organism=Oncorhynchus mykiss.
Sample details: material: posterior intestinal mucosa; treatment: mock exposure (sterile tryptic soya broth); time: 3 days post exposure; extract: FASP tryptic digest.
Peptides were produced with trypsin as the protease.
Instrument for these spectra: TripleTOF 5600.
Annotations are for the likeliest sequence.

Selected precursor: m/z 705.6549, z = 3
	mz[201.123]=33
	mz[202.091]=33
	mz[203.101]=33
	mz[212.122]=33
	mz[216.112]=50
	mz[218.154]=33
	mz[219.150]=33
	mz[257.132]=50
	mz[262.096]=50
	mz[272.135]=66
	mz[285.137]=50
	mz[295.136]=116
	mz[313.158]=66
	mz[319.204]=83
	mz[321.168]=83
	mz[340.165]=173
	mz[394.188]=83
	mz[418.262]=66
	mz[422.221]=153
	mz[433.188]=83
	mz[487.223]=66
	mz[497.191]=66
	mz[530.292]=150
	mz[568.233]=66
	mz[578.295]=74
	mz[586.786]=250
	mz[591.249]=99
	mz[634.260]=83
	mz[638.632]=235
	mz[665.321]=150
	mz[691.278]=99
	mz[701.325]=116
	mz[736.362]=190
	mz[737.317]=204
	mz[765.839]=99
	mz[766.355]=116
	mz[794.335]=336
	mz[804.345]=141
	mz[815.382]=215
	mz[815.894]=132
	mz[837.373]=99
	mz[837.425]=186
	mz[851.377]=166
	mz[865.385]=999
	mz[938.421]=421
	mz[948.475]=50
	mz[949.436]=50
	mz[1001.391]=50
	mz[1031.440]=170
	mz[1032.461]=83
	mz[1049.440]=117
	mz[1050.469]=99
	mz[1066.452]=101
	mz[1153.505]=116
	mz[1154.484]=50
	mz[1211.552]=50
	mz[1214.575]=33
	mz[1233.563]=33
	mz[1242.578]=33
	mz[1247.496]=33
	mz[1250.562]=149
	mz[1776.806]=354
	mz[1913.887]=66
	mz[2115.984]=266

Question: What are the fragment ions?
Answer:
418.262,y4
578.295,y5
665.321,y6
736.362,y7
851.377,y8
938.421,y9
1153.505,y11
1250.562,y12
737.317,b7
794.335,b8
865.385,b9
433.188,b9^2+
201.123,y2-17
1049.440,y10-17
591.249,b6-18
1031.440,b11-18

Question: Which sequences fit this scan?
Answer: {"[Gln->pyro-Glu]-QVSSSHQGAPSQSDASC[Carbamidomethyl]VTAK": "near certain"}

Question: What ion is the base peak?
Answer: m/z 865.385 = b9; the first 9 residues (QVSSSHQGA), charge 1+.

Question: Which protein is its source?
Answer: Filamin A (flna, A0A8C7P4Z3), residues 2489 to 2509.